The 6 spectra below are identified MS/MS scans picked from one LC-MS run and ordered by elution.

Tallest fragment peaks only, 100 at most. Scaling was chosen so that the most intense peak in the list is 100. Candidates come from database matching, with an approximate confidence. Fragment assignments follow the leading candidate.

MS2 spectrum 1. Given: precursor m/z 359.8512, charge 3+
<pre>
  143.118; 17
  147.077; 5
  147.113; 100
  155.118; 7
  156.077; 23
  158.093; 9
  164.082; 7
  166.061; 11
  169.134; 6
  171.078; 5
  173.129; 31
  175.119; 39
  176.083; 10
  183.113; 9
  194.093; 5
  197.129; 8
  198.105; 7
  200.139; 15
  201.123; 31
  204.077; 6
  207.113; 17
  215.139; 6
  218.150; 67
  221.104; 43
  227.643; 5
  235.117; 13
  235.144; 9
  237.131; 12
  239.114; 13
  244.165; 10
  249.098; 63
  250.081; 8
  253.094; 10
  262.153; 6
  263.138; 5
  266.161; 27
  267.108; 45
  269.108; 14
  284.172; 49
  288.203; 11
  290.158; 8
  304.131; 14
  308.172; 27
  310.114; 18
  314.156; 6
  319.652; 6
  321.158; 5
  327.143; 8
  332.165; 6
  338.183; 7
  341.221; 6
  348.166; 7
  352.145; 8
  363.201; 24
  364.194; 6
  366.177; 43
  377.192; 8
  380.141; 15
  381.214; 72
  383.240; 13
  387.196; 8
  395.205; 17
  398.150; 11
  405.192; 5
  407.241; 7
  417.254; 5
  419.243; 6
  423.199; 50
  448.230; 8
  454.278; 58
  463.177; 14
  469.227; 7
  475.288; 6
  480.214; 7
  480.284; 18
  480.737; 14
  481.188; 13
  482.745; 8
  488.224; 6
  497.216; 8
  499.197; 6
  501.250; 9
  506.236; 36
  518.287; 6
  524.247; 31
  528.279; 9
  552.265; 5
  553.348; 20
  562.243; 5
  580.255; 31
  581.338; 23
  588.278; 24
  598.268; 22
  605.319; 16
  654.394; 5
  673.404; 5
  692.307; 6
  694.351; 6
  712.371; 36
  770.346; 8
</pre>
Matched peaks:
147.113  y1
218.150  y2
381.214  y3
480.284  y4
581.338  y5
712.371  y6
366.177  b3
497.216  b4
598.268  b5
200.139  y2-H2O
363.201  y3-H2O
694.351  y6-H2O
480.737  y8-H2O^2+
348.166  b3-H2O
580.255  b5-H2O
201.123  a2
338.183  a3
469.227  a4
314.156  internal MTV-H2O
332.165  internal MTV
380.141  internal EHM-H2O
398.150  internal EHM
499.197  internal EHMT
Proposed peptide: VEHMTVYAK
Conf.: 99%
Close rivals: n/a
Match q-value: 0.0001
Another precursor seems to contribute: HDGITVAVHK (3+, m/z 359.53): b2 253.094, y2 284.172, b3 310.114, y3 383.240, b4 423.199, y4 454.278, b5 524.247, y5 553.348, y6 654.394

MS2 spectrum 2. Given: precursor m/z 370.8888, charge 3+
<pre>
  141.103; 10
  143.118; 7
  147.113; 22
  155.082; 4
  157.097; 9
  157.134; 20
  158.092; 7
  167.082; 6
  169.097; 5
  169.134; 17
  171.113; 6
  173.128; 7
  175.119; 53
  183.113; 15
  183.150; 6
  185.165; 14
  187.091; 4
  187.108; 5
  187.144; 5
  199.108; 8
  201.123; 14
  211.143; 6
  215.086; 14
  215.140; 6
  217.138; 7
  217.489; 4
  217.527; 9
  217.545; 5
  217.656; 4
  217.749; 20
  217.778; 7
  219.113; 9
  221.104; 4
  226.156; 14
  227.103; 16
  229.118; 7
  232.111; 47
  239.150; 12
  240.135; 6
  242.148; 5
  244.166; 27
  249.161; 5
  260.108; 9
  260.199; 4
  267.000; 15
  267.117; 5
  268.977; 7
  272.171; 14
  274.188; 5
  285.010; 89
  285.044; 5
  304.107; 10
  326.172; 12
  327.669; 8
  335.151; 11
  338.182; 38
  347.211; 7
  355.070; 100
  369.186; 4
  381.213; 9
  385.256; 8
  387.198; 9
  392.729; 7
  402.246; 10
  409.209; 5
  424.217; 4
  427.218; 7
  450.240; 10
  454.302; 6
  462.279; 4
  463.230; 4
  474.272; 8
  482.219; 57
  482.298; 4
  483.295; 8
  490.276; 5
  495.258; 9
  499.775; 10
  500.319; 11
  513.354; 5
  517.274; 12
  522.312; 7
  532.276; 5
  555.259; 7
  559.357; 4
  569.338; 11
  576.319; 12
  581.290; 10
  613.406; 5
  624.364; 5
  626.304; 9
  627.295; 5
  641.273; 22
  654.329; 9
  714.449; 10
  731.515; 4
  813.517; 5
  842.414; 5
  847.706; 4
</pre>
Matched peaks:
147.113  y1
244.166  y2
500.319  y4
613.406  y5
714.449  y6
813.517  y7
347.211  y9^3+
169.097  b2
226.156  y2-H2O
483.295  y4-NH3
242.148  y4-NH3^2+
141.103  a2
Proposed peptide: APEVTIQKPK
Conf.: 90%
Close rivals: n/a
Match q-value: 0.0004
Another precursor seems to contribute: GVLSTHDNIR (3+, m/z 371.20): b2 157.097, y1 175.119, y3 402.246, y4 517.274, y5 654.329, y7 842.414

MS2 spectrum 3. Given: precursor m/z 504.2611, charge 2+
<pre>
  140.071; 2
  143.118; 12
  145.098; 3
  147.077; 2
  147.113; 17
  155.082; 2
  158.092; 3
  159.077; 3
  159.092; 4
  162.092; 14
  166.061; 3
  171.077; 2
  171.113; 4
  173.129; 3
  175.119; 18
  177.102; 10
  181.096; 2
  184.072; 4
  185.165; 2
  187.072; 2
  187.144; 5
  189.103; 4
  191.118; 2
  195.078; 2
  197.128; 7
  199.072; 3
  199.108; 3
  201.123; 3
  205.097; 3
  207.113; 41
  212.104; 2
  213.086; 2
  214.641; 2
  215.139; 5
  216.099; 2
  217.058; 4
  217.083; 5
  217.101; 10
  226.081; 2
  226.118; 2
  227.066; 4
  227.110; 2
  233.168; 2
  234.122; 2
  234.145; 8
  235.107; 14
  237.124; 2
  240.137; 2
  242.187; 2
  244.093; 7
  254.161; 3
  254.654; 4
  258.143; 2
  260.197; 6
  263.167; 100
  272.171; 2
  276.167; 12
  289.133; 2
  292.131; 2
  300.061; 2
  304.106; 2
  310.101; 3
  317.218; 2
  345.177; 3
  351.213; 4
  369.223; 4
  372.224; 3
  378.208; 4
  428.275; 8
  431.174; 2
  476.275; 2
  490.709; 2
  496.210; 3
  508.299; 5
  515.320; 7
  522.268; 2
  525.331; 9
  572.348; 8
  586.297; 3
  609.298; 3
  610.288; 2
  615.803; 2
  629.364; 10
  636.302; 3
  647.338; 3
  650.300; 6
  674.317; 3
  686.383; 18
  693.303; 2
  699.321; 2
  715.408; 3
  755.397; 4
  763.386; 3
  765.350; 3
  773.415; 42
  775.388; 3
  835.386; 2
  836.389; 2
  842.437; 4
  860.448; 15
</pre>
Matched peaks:
147.113  y1
260.197  y2
515.320  y5
629.364  y7
686.383  y8
773.415  y9
860.448  y10
235.107  b2
242.187  y2-H2O
378.208  y9-H2O^2+
842.437  y10-H2O
207.113  a2
212.104  internal GGP
Proposed peptide: FSSGGGPGTLK
Conf.: 99%
Close rivals: n/a
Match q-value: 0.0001

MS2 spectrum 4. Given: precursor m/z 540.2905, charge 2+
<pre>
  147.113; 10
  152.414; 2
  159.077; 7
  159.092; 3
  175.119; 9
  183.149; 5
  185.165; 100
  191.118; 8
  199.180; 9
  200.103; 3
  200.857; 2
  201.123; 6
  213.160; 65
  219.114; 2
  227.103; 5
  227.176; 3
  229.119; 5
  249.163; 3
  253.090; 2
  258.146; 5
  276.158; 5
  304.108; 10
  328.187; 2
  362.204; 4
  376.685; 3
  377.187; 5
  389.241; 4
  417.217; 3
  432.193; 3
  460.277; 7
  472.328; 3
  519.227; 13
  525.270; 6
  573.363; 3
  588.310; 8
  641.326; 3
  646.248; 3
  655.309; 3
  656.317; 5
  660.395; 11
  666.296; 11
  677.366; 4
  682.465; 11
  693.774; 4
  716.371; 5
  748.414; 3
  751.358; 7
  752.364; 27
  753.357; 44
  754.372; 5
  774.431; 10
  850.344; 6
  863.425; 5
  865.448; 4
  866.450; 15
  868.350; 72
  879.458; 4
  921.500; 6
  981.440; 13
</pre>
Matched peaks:
147.113  y1
276.158  y2
389.241  y3
460.277  y4
573.363  y5
660.395  y6
774.431  y7
921.500  y8
159.077  b2
258.146  y2-H2O
Proposed peptide: SAFNSIAIEK
Conf.: 90%
Close rivals: n/a
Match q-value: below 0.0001

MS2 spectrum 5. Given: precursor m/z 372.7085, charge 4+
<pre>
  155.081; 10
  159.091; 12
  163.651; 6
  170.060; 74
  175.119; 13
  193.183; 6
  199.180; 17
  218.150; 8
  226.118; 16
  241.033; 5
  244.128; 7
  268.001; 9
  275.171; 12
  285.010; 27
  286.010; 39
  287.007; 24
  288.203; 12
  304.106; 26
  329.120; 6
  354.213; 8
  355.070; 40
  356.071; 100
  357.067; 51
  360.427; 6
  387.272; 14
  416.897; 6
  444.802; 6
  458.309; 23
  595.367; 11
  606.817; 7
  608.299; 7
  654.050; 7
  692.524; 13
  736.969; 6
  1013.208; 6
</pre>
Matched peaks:
175.119  y1
288.203  y2
387.272  y3
458.309  y4
595.367  y5
159.091  immonium W
Proposed peptide: WLLHDEVHAVLR
Conf.: 90%
Close rivals: n/a
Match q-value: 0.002

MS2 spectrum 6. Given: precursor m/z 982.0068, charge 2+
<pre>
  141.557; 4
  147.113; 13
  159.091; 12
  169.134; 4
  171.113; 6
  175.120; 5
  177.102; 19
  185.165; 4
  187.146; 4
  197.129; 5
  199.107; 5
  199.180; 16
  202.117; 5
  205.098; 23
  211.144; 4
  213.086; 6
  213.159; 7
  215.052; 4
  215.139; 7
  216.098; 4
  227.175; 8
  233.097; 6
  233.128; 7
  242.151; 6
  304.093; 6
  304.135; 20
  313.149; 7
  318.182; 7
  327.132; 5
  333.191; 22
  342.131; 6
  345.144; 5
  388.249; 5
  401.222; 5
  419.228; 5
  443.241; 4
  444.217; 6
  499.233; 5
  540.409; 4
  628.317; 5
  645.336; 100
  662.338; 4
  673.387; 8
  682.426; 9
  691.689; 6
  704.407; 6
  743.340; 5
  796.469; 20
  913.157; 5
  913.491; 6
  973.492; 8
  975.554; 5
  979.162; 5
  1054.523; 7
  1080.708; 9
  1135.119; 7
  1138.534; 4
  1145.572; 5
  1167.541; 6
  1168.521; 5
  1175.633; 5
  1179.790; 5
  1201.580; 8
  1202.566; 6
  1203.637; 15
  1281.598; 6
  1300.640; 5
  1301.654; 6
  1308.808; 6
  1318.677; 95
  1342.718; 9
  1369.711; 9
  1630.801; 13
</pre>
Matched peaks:
147.113  y1
333.191  y2
645.336  y5
1167.541  y9
1281.598  y10
682.426  b6
796.469  b7
1203.637  b10
1318.677  b11
1630.801  b14
443.241  y3-H2O
444.217  y3-NH3
628.317  y5-NH3
743.340  y6-NH3
1301.654  b11-NH3
973.492  precursor-NH3^2+
171.113  internal LG
199.180  internal LL-CO
213.086  internal DP
216.098  internal SQ
227.175  internal LL
313.149  internal PSQ
499.233  internal PSQW
159.091  immonium W
Proposed peptide: RLGELLNPFYDPSQWK
Conf.: 90%
Close rivals: n/a
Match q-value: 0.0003

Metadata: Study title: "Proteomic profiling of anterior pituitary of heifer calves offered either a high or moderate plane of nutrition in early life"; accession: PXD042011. Species: Bos taurus. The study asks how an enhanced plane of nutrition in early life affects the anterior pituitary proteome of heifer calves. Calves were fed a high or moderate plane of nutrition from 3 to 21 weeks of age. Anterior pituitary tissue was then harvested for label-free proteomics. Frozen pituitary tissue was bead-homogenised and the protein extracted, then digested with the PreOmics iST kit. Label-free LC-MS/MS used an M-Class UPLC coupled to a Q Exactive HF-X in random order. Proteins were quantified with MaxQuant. Sample conditions: material: anterior pituitary; treatment: high plane of nutrition; time: 21 weeks of age. Digest: trypsin. Fragmentation | HCD.